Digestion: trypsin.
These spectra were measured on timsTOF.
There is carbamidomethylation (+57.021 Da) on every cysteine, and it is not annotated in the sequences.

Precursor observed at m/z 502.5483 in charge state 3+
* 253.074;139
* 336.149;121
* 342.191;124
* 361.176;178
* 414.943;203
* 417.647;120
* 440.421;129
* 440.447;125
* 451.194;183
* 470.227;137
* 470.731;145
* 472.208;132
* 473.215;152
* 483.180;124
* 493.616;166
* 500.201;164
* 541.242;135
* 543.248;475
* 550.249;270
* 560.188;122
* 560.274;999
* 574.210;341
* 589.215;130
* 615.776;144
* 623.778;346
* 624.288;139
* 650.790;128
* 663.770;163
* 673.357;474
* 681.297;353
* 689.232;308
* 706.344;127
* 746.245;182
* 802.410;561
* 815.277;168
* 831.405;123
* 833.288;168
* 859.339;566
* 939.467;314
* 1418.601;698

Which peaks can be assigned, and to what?
361.176: y3 +EGR; 560.274: y5 +AQ; 673.357: y6 +I; 802.410: y7 +E; 939.467: y8 +H; 470.227: y8++; 550.249: y9++ +C; 623.778: y10++ +F; 681.297: y11++ +D; 1418.601: y12 +G; 833.288: b7; 472.208: y4-NH3; 543.248: y5-NH3; 541.242: y9-H2O++; 815.277: b7-H2O; 500.201: b9-H2O++; 560.188: int(DFCH); 470.731: y8++ M+1

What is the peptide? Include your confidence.
SGDFCHEIAQEGR (prob. 99%)

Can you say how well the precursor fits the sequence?
Expected m/z 502.5528; deviation -8.9 ppm.

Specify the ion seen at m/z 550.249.
m/z 550.249 is identified as y9++, representing the last 9 residues (CHEIAQEGR), charge 2+.